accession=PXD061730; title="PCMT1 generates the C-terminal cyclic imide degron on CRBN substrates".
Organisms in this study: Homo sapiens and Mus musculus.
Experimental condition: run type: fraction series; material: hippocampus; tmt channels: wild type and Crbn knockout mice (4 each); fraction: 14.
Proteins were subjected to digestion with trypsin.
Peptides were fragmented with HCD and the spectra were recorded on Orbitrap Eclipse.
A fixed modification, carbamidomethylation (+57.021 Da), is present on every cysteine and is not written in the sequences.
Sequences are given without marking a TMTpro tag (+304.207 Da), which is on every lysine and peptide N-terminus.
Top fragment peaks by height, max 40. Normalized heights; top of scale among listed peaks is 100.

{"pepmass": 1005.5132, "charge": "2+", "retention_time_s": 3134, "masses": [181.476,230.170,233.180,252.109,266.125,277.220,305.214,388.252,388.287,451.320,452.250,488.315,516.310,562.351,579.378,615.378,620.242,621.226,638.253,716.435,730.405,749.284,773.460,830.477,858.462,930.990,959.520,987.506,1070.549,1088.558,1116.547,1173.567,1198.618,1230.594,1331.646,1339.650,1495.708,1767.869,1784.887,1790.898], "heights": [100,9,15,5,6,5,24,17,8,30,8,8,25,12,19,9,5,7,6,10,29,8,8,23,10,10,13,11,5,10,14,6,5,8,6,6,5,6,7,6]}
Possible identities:
1. M[+15.9949]QVDQEEGGHQK	99%
Mods: oxidation on M1 | Elemental formula: C71[13C]14H138N20[15N]4O29S | Calculated mass: 2009.0133 Da | Precursor mass error: -0.7 ppm | Intensity explained: 56% | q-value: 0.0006 | Protein match: Heat shock 70 kDa protein 4L (Hspa4l, P48722) | Residues: 528-539 | Measured neutral mass: 2009.012 Da | Order not shown by the fragments: Q2-V3, D4-Q5
Peaks accounted for: 451.320 (y1), 579.378 (y2), 716.435 (y3), 773.460 (y4), 830.477 (y5), 959.520 (y6), 1088.558 (y7), 1331.646 (y9), 452.250 (b1), 562.351 (y2-NH3), 1070.549 (y7-H2O), 1198.618 (y8-H2O), 516.310 (b2-CH4SO), 615.378 (b3-CH4SO), 730.405 (b4-CH4SO), 858.462 (b5-CH4SO), 987.506 (b6-CH4SO), 1116.547 (b7-CH4SO), 1173.567 (b8-CH4SO), 1230.594 (b9-CH4SO), 1495.708 (b11-CH4SO), 252.109 (int. GGH), 305.214 (intact tag)